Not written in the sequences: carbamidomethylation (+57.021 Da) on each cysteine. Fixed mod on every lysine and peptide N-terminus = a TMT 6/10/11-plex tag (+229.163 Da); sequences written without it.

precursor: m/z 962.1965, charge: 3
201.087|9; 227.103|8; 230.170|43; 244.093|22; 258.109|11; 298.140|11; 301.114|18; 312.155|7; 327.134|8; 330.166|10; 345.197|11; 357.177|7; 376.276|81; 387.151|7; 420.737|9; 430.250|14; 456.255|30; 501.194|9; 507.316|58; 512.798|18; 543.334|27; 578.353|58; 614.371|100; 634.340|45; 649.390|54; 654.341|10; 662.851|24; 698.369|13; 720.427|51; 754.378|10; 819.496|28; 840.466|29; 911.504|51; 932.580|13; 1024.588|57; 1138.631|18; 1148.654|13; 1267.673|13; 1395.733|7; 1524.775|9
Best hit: AEIAPEALNEGAEVLSELVAAAMK - firm, 99%
Formula: C121[13C]8H216N28[15N]2O41S
Error: +0.3 ppm
Explained intensity: 82%
Cleavages seen: 18 of 23
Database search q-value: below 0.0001
Protein: Nucleoid-associated protein Synpcc7942_0464 (Synpcc7942_0464, Q8GMT0)
Protein positions: 64-87
Organism: Synechococcus elongatus
Measured neutral mass: 2883.568 Da
Labelled peaks:
201.087|9 = internal-EA; 227.103|8 = internal-PE; 230.170|43 = tag ion; 244.093|22 = internal-NE; 258.109|11 = internal-EGA; 298.140|11 = internal-APE; 301.114|18 = internal-NEG; 312.155|7 = internal-LSE-H2O; 327.134|8 = unassigned; 330.166|10 = internal-LSE; 345.197|11 = unassigned; 357.177|7 = internal-LNE; 376.276|81 = y1; 387.151|7 = internal-EGAE; 420.737|9 = unassigned; 430.250|14 = b2; 456.255|30 = unassigned; 501.194|9 = unassigned; 507.316|58 = y2; 512.798|18 = unassigned; 543.334|27 = b3; 578.353|58 = y3; 614.371|100 = b4; 634.340|45 = unassigned; 649.390|54 = y4; 654.341|10 = unassigned; 662.851|24 = unassigned; 698.369|13 = unassigned; 720.427|51 = y5; 754.378|10 = unassigned; 819.496|28 = y6; 840.466|29 = b6; 911.504|51 = b7; 932.580|13 = y7; 1024.588|57 = b8; 1138.631|18 = b9; 1148.654|13 = y9; 1267.673|13 = b10; 1395.733|7 = b12; 1524.775|9 = b13

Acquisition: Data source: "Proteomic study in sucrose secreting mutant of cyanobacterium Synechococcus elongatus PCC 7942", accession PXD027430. Biological source: Synechococcus elongatus PCC 7942 = FACHB-805. Digestion enzyme: trypsin. Run on Q Exactive HF.